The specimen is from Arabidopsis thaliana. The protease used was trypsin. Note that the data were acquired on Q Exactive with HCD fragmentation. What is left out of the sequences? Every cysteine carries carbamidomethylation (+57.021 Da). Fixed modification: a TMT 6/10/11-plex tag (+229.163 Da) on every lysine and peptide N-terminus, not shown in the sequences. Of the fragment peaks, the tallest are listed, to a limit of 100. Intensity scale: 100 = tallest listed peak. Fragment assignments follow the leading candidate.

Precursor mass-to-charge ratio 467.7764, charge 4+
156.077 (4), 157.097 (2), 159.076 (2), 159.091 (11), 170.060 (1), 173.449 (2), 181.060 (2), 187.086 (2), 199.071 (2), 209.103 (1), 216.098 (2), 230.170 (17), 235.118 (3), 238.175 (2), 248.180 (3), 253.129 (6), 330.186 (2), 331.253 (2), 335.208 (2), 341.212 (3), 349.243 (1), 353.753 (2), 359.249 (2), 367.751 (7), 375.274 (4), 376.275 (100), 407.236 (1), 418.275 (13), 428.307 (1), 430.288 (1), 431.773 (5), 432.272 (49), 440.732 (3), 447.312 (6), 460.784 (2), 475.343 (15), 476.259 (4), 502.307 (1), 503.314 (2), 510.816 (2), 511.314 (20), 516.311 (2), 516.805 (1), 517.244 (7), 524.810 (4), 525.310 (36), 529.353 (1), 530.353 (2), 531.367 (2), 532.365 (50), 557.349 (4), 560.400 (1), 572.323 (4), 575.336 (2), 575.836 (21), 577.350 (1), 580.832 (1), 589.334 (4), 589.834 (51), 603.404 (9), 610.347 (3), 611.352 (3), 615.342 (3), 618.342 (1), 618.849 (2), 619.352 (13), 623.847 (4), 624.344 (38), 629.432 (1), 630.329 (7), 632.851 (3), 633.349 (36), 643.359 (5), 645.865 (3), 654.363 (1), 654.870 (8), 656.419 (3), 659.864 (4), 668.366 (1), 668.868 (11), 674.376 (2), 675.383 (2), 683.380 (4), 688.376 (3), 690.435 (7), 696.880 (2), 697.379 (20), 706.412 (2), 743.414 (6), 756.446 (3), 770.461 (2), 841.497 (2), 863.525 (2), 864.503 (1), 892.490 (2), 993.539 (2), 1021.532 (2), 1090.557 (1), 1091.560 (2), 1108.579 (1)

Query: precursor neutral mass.
Neutral mass = 4 × (m/z − 1.00728) = 1867.076 Da.

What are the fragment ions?
internal GV	157.097
internal SA	159.076
imm(W)	159.091
internal SAG	216.098
whole tag	230.170
y2(2+)	238.175
a1	349.243
y1-NH3	359.249
b2(2+)	367.751
y1	376.275
b3(2+)	432.272
y2	475.343
b4-H2O(2+)	516.311
b4(2+)	525.310
y3	532.365
b5-H2O(2+)	580.832
b5(2+)	589.834
y4	603.404
b6-H2O(2+)	624.344
b6(2+)	633.349
b7-H2O(2+)	659.864
b7(2+)	668.868
b8-H2O(2+)	688.376
y5	690.435
b8(2+)	697.379

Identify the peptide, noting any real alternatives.
  FKEWESAGVK, very high, 99%
Probably mixed in: VVEVNALAK, 3+, precursor 467.63. Ions: b2 428.307, y2 447.312, b3 557.349, y3 560.400, b4 656.419, b5 770.461, b6 841.497